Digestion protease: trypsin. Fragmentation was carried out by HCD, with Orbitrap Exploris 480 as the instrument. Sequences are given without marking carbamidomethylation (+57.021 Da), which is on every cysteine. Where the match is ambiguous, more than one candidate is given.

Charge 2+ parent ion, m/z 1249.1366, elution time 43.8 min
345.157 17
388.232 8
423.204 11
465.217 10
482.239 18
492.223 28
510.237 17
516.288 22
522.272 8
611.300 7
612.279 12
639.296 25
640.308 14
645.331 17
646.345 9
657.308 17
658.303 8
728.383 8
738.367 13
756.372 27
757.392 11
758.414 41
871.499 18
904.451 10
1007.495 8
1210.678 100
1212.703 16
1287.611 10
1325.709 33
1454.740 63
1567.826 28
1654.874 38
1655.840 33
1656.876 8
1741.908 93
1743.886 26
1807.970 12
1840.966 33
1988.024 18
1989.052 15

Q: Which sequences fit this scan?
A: SFAGFFVSSIEDPELILEQNVR
Posterior probability: 0.99

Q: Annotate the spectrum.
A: 388.232 (y3), 516.288 (y4), 645.331 (y5), 758.414 (y6), 871.499 (y7), 1210.678 (y10), 1325.709 (y11), 1454.740 (y12), 1567.826 (y13), 1654.874 (y14), 1741.908 (y15), 1840.966 (y16), 1988.024 (y17), 510.237 (b5), 657.308 (b6), 756.372 (b7), 1287.611 (b12), 345.157 (b4-H2O), 492.223 (b5-H2O), 639.296 (b6-H2O), 738.367 (b7-H2O), 482.239 (a5), 423.204 (internal FAGF)